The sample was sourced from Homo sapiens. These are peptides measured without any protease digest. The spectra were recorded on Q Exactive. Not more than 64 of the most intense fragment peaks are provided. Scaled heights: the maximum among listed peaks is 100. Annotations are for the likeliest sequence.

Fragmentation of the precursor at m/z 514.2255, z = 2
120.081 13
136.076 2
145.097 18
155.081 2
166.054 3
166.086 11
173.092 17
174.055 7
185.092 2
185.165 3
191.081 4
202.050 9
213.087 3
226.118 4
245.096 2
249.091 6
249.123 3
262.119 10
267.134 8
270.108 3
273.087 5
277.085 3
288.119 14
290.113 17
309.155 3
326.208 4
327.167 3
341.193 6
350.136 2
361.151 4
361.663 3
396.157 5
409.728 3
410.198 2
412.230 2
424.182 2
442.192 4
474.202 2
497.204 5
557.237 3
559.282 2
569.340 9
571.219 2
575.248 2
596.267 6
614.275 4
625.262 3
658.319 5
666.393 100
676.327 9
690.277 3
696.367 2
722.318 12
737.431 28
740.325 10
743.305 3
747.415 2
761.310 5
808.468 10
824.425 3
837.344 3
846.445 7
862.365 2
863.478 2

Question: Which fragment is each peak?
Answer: 120.081 immonium F, 145.097 a2, 155.081 b2-H2O, 166.086 y1, 173.092 b2, 226.118 int PGA, 249.123 y2-H2O, 267.134 y2, 270.108 b3-H2O, 288.119 b3, 327.167 int PGAT, 350.136 int TM(ox)T, 396.157 y3-H2O, 424.182 b5-H2O, 442.192 b5, 474.202 int PGATM(ox), 497.204 y4-H2O, 575.248 int PGATM(ox)T, 596.267 b7-H2O, 614.275 b7, 625.262 y6-H2O, 676.327 y7-CH4SO, 722.318 y7-H2O, 740.325 y7, 743.305 b8-H2O, 761.310 b8, 837.344 y8-H2O, 862.365 b9

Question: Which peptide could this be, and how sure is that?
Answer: TADPGATM(ox)TF (99%)

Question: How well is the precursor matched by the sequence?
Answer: Theoretical m/z = 514.2237, thus error = +3.5 ppm.

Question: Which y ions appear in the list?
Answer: y1, y2 and y7.

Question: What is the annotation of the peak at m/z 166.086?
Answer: m/z 166.086 = y1; the last residue (F), charge 1+.

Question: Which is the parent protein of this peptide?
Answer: Meiotic recombination protein DMC1/LIM15 homolog (DMC1, Q14565), residues 271 to 280.